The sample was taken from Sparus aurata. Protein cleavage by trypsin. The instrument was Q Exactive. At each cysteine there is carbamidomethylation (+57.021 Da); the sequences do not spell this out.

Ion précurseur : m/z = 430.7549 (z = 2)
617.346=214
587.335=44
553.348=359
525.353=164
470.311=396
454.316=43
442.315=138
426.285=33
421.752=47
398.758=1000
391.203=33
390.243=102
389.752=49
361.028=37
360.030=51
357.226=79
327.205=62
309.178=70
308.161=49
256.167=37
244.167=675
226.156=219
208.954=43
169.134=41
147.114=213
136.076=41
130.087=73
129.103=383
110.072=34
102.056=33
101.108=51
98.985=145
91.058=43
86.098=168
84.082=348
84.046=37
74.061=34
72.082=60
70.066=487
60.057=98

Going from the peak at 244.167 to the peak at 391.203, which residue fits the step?
The match is methionine (M) with oxidation: gap 147.036, residue mass 147.035.

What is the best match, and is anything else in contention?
{"RVTIM(+15.99)PK": "almost certain, 98%"}

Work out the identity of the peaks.
* 70.066 = imm. P
* 72.082 = imm. V
* 74.061 = imm. T
* 84.082 = imm. K-17
* 86.098 = imm. L/I
* 101.108 = imm. K
* 129.103 = y1-18
* 130.087 = y1-17
* 147.114 = y1
* 226.156 = y2-18
* 244.167 = y2
* 309.178 = b5^2
* 327.205 = y3-64
* 357.226 = b3
* 391.203 = y3
* 398.758 = p-64^2
* 421.752 = p-18^2
* 442.315 = a4
* 470.311 = b4
* 553.348 = b5-64
* 617.346 = b5

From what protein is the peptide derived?
Core Histone H2A/H2B/H3 domain-containing protein (A0A671TM75), residues 201 to 207; number of other genes with the same peptide: 2.

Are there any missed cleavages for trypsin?
1 altogether: after R1.